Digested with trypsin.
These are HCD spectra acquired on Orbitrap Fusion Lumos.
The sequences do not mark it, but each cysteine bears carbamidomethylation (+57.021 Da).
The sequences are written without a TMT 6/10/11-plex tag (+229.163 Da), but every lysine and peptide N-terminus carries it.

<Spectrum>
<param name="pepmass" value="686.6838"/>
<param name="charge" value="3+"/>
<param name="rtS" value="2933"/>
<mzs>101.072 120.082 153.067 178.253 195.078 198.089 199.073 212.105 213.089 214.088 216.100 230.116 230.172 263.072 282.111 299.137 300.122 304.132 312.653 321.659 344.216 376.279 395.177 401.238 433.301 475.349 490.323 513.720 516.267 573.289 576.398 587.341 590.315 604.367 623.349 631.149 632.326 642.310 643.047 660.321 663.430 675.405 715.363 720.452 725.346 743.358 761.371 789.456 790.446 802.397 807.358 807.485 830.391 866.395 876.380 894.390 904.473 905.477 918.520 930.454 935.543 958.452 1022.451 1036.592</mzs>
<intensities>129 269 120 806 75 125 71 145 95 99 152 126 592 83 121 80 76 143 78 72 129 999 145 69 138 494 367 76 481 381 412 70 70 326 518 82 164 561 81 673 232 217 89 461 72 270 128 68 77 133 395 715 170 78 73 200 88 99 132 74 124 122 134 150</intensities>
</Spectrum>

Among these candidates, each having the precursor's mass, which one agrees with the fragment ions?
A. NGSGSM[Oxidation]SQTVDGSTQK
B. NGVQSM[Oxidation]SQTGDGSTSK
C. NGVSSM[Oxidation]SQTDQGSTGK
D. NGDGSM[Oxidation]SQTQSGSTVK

Option D.

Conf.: near certain
Annotated peaks:
101.07 immonium Q
198.09 int. SQ-H2O
212.11 int. QT-H2O
216.10 int. SQ
230.12 int. QT
230.17 cleaved tag
344.22 b1
376.28 y1
401.24 b2
475.35 y2
516.27 b3
573.29 b4
576.40 y3
632.33 a5
642.31 b5-H2O
660.32 b5
663.43 y4
720.45 y5
743.36 b6-CH4SO
807.36 b6
807.49 y6
830.39 b7-CH4SO
866.40 a7
876.38 b7-H2O
894.39 b7
918.52 y7-NH3
935.54 y7
958.45 b8-CH4SO
1022.45 b8
1036.59 y8